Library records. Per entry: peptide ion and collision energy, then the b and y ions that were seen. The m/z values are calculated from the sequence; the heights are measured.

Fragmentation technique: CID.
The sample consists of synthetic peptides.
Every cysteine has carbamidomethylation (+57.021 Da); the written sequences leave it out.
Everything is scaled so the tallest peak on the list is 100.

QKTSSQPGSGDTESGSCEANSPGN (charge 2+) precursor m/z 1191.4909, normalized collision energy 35
358.208 , 1 b(3)
374.167 , 4 y(4)
445.241 , 1 b(4)
488.210 , 3 y(5)
532.273 , 1 b(5)
559.247 , 3 y(6)
652.292 , 1 b(13)(2+)
660.331 , 12 b(6)
688.290 , 2 y(7)
695.808 , 1 b(14)(2+)
724.318 , 1 b(15)(2+)
757.384 , 1 b(7)
814.405 , 3 b(8)
847.850 , 1 b(17)(2+)
848.320 , 7 y(8)
901.437 , 3 b(9)
935.352 , 1 y(9)
947.890 , 2 b(19)(2+)
958.459 , 4 b(10)
992.374 , 6 y(10)
1004.911 , 10 b(20)(2+)
1073.486 , 18 b(11)
1079.406 , 17 y(11)
1096.953 , 2 b(22)(2+)
1125.464 , 2 b(23)(2+)
1127.462 , 3 y(23)(2+)
1174.533 , 100 b(12)
1208.448 , 2 y(12)
1303.576 , 9 b(13)
1309.496 , 13 y(13)
1390.608 , 5 b(14)
1424.523 , 3 y(14)
1447.630 , 2 b(15)
1481.545 , 7 y(15)
1534.662 , 3 b(16)
1568.577 , 2 y(16)
1625.598 , 3 y(17)
1694.692 , 1 b(17)
1722.651 , 53 y(18)
1823.735 , 5 b(18)
1850.709 , 1 y(19)
1894.772 , 5 b(19)

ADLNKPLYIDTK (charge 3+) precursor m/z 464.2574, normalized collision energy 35
147.113 , 2 y(1)
182.097 , 1 y(3)(2+)
187.071 , 8 b(2)
238.639 , 3 y(4)(2+)
248.160 , 4 y(2)
300.155 , 3 b(3)
320.171 , 5 y(5)(2+)
320.177 , 5 b(6)(2+)
363.187 , 7 y(3)
414.198 , 2 b(4)
425.239 , 4 y(7)(2+)
458.250 , 12 b(8)(2+)
476.271 , 10 y(4)
489.287 , 6 y(8)(2+)
514.792 , 2 b(9)(2+)
542.293 , 1 b(5)
546.308 , 27 y(9)(2+)
572.306 , 3 b(10)(2+)
602.850 , 100 y(10)(2+)
622.830 , 5 b(11)(2+)
639.335 , 14 y(5)
639.346 , 14 b(6)
660.364 , 17 y(11)(2+)
752.419 , 3 y(6)
752.430 , 3 b(7)
849.472 , 3 y(7)
915.493 , 1 b(8)
977.567 , 1 y(8)
1028.578 , 1 b(9)

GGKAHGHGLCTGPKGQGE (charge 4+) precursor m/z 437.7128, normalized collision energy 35
148.060 , 90 y(1)
170.092 , 52 b(6)(3+)
205.082 , 100 y(2)
226.124 , 4 b(5)(2+)
234.786 , 2 b(8)(3+)
243.145 , 2 b(3)
254.635 , 1 b(6)(2+)
272.481 , 3 b(9)(3+)
308.158 , 28 y(6)(2+)
314.182 , 12 b(4)
323.164 , 32 b(7)(2+)
325.824 , 39 b(10)(3+)
333.140 , 2 y(3)
336.669 , 9 y(7)(2+)
359.507 , 83 b(11)(3+)
387.193 , 13 y(8)(2+)
390.162 , 12 y(4)
408.217 , 23 b(9)(2+)
410.865 , 76 b(13)(3+)
414.196 , 5 y(12)(3+)
433.203 , 1 y(13)(3+)
451.241 , 9 b(5)
453.563 , 18 b(14)(3+)
467.208 , 1 y(9)(2+)
472.570 , 20 b(15)(3+)
478.890 , 12 y(14)(3+)
488.233 , 37 b(10)(2+)
502.569 , 1 y(15)(3+)
508.263 , 5 b(6)
518.257 , 6 y(5)
538.756 , 33 b(11)(2+)
545.267 , 3 y(16)(3+)
552.261 , 8 y(11)(2+)
564.274 , 1 y(17)(3+)
567.267 , 92 b(12)(2+)
615.310 , 86 y(6)
620.791 , 1 y(12)(2+)
645.322 , 1 b(7)
649.301 , 1 y(13)(2+)
672.331 , 8 y(7)
679.841 , 2 b(14)(2+)
708.352 , 7 b(15)(2+)
773.379 , 3 y(8)
815.427 , 1 b(9)
975.458 , 1 b(10)
1076.505 , 1 b(11)

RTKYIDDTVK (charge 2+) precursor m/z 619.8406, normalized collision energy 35
246.181 , 10 y(2)
258.156 , 3 b(2)
289.145 , 1 y(5)(2+)
347.229 , 41 y(3)
386.251 , 5 b(3)
389.216 , 5 b(6)(2+)
427.219 , 2 y(7)(2+)
446.730 , 7 b(7)(2+)
462.256 , 69 y(4)
491.266 , 3 y(8)(2+)
497.254 , 10 b(8)(2+)
541.790 , 4 y(9)(2+)
546.788 , 20 b(9)(2+)
549.314 , 7 b(4)
577.283 , 11 y(5)
662.398 , 15 b(5)
690.367 , 5 y(6)
777.425 , 100 b(6)
853.430 , 6 y(7)
892.452 , 84 b(7)
981.525 , 4 y(8)
993.500 , 17 b(8)
1082.573 , 7 y(9)
1092.568 , 46 b(9)

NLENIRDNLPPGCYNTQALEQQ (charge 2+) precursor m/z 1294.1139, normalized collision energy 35
404.178 , 1 y(3)
471.220 , 1 b(4)
517.262 , 1 y(4)
584.304 , 1 b(5)
588.299 , 1 y(5)
667.347 , 1 b(12)(2+)
716.357 , 1 y(6)
740.405 , 2 b(6)
747.362 , 1 b(13)(2+)
817.405 , 1 y(7)
855.432 , 4 b(7)
885.915 , 1 b(15)(2+)
931.448 , 1 y(8)
936.439 , 1 b(16)(2+)
969.475 , 5 b(8)
1000.468 , 1 b(17)(2+)
1002.466 , 1 y(17)(2+)
1035.987 , 1 b(18)(2+)
1059.008 , 2 y(18)(2+)
1082.559 , 100 b(9)
1092.529 , 3 b(19)(2+)
1094.511 , 3 y(9)
1116.029 , 1 y(19)(2+)
1157.050 , 4 b(20)(2+)
1179.612 , 5 b(10)
1180.550 , 4 y(20)(2+)
1221.079 , 5 b(21)(2+)
1237.092 , 1 y(21)(2+)
1254.542 , 2 y(10)
1276.664 , 17 b(11)
1311.563 , 1 y(11)
1333.686 , 2 b(12)
1408.616 , 4 y(12)
1493.717 , 3 b(13)
1505.669 , 83 y(13)
1618.753 , 3 y(14)
1656.780 , 3 b(14)
1732.796 , 1 y(15)
1770.823 , 2 b(15)
1847.823 , 1 y(16)
1871.870 , 2 b(16)

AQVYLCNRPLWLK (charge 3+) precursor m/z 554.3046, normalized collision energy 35
200.103 , 10 b(2)
260.197 , 1 y(2)
280.184 , 1 y(4)(2+)
299.171 , 6 b(3)
328.710 , 1 y(5)(2+)
446.276 , 1 y(3)
462.235 , 3 b(4)
463.782 , 17 y(7)(2+)
503.250 , 2 b(8)(2+)
543.797 , 10 y(8)(2+)
559.360 , 1 y(4)
575.319 , 2 b(5)
600.340 , 8 y(9)(2+)
608.319 , 1 b(10)(2+)
656.413 , 2 y(5)
681.871 , 50 y(10)(2+)
701.358 , 2 b(11)(2+)
731.405 , 100 y(11)(2+)
735.349 , 1 b(6)
757.900 , 2 b(12)(2+)
795.435 , 1 y(12)(2+)
812.514 , 1 y(6)
849.392 , 1 b(7)
926.557 , 1 y(7)
1005.493 , 1 b(8)
1199.672 , 1 y(9)

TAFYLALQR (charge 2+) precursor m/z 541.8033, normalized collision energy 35
173.092 , 12 b(2)
175.119 , 6 y(1)
244.153 , 1 y(4)(2+)
300.695 , 1 y(5)(2+)
303.178 , 21 y(2)
320.160 , 23 b(3)
382.227 , 1 y(6)(2+)
416.262 , 33 y(3)
455.761 , 100 y(7)(2+)
483.224 , 22 b(4)
487.299 , 69 y(4)
491.279 , 1 y(8)(2+)
596.308 , 30 b(5)
600.383 , 61 y(5)
667.345 , 23 b(6)
763.446 , 60 y(6)
780.429 , 18 b(7)
908.488 , 14 b(8)
910.515 , 70 y(7)
981.552 , 1 y(8)

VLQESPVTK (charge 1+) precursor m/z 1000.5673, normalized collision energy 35
341.218 , 2 b(3)
347.229 , 3 y(3)
444.282 , 100 y(4)
470.261 , 3 b(4)
531.314 , 53 y(5)
557.293 , 11 b(5)
654.346 , 9 b(6)
660.356 , 18 y(6)
753.414 , 24 b(7)
788.415 , 15 y(7)
854.462 , 13 b(8)
901.499 , 7 y(8)

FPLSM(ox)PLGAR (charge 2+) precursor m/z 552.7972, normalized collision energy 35
175.119 , 1 y(1)
245.128 , 13 b(2)
246.156 , 2 y(2)
257.161 , 1 y(5)(2+)
303.178 , 7 y(3)
330.679 , 3 y(6)(2+)
358.213 , 10 b(3)
374.195 , 1 y(7)(2+)
416.262 , 1 y(4)
430.737 , 8 y(8)(2+)
445.245 , 7 b(4)
479.263 , 100 y(9)(2+)
513.314 , 56 y(5)
592.280 , 13 b(5)
660.350 , 16 y(6)
689.333 , 1 b(6)
747.382 , 48 y(7)
802.417 , 3 b(7)
859.438 , 1 b(8)
860.466 , 40 y(8)
930.475 , 2 b(9)
957.519 , 3 y(9)

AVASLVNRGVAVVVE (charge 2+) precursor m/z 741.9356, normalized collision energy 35
242.150 , 1 b(3)
247.129 , 9 y(2)
329.182 , 1 b(4)
346.197 , 20 y(3)
406.243 , 1 b(8)(2+)
442.266 , 1 b(5)
445.266 , 5 y(4)
471.772 , 1 y(9)(2+)
484.288 , 3 b(10)(2+)
516.303 , 11 y(5)
519.806 , 20 b(11)(2+)
521.306 , 1 y(10)(2+)
541.334 , 2 b(6)
569.341 , 57 b(12)(2+)
615.371 , 1 y(6)
618.875 , 86 b(13)(2+)
621.364 , 1 y(12)(2+)
655.377 , 3 b(7)
656.883 , 1 y(13)(2+)
668.409 , 100 b(14)(2+)
672.393 , 2 y(7)
706.417 , 1 y(14)(2+)
811.478 , 3 b(8)
828.494 , 2 y(8)
868.500 , 2 b(9)
942.537 , 3 y(9)
967.568 , 28 b(10)
1038.605 , 17 b(11)
1041.605 , 2 y(10)
1137.674 , 60 b(12)
1154.689 , 1 y(11)
1236.742 , 24 b(13)
1241.721 , 1 y(12)
1312.758 , 1 y(13)
1335.811 , 1 b(14)

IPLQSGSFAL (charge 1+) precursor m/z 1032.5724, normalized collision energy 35
324.228 , 1 b(3)
437.239 , 1 y(4)
452.287 , 16 b(4)
494.261 , 2 y(5)
539.319 , 10 b(5)
581.293 , 7 y(6)
596.340 , 7 b(6)
683.372 , 17 b(7)
709.352 , 19 y(7)
822.436 , 7 y(8)
830.441 , 37 b(8)
901.478 , 100 b(9)
919.488 , 38 y(9)

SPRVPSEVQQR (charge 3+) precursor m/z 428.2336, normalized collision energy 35
152.092 , 1 y(2)(2+)
171.100 , 1 b(3)(2+)
175.119 , 19 y(1)
185.092 , 4 b(2)
216.122 , 11 y(3)(2+)
220.634 , 1 b(4)(2+)
265.656 , 46 y(4)(2+)
269.161 , 15 b(5)(2+)
303.178 , 58 y(2)
312.677 , 19 b(6)(2+)
330.177 , 4 y(5)(2+)
341.193 , 4 b(3)
377.198 , 100 b(7)(2+)
422.220 , 33 y(7)(2+)
426.732 , 1 b(8)(2+)
431.236 , 19 y(3)
440.262 , 25 b(4)
471.754 , 2 y(8)(2+)
490.762 , 22 b(9)(2+)
530.305 , 70 y(4)
537.314 , 4 b(5)
549.804 , 14 y(9)(2+)
554.791 , 6 b(10)(2+)
598.331 , 6 y(10)(2+)
624.346 , 13 b(6)
659.347 , 15 y(5)
746.379 , 5 y(6)
753.389 , 60 b(7)
843.432 , 1 y(7)
852.457 , 7 b(8)
942.500 , 1 y(8)
980.516 , 1 b(9)

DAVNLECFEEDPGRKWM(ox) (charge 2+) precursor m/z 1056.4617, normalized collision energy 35
352.133 , 1 y(2)
400.183 , 1 b(4)
480.228 , 1 y(3)
513.267 , 1 b(5)
582.261 , 1 y(9)(2+)
636.329 , 1 y(4)
642.309 , 3 b(6)
693.350 , 1 y(5)
735.811 , 1 y(11)(2+)
790.403 , 100 y(6)
800.332 , 1 y(12)(2+)
802.340 , 3 b(7)
816.852 , 1 b(14)(2+)
856.874 , 2 y(13)(2+)
880.899 , 1 b(15)(2+)
905.430 , 5 y(7)
913.895 , 5 y(14)(2+)
949.408 , 4 b(8)
963.430 , 3 y(15)(2+)
973.939 , 9 b(16)(2+)
998.948 , 22 y(16)(2+)
1034.472 , 2 y(8)
1078.451 , 5 b(9)
1163.515 , 2 y(9)
1207.494 , 5 b(10)
1310.583 , 2 y(10)
1322.521 , 25 b(11)
1419.573 , 1 b(12)
1470.614 , 4 y(11)
1476.595 , 1 b(13)
1599.657 , 2 y(12)
1632.696 , 2 b(14)
1712.741 , 1 y(13)
1760.791 , 2 b(15)
1826.784 , 1 y(14)
1946.870 , 1 b(16)

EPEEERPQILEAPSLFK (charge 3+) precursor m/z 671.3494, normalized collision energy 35
227.103 , 1 b(2)
294.181 , 2 y(2)
296.179 , 5 y(5)(2+)
331.697 , 2 y(6)(2+)
356.145 , 3 b(3)
385.669 , 1 b(6)(2+)
396.219 , 1 y(7)(2+)
407.265 , 1 y(3)
434.196 , 1 b(7)(2+)
452.761 , 21 y(8)(2+)
494.297 , 2 y(4)
509.303 , 5 y(9)(2+)
554.767 , 1 b(9)(2+)
573.332 , 1 y(10)(2+)
591.350 , 50 y(5)
611.309 , 1 b(10)(2+)
621.858 , 32 y(11)(2+)
662.387 , 48 y(6)
699.909 , 68 y(12)(2+)
759.875 , 1 b(13)(2+)
764.430 , 51 y(13)(2+)
770.332 , 1 b(6)
791.430 , 100 y(7)
828.951 , 25 y(14)(2+)
859.933 , 1 b(15)(2+)
867.384 , 1 b(7)
904.514 , 35 y(8)
933.468 , 1 b(16)(2+)
995.443 , 1 b(8)
1017.598 , 7 y(9)
1108.527 , 1 b(9)
1145.656 , 1 y(10)
1242.709 , 1 y(11)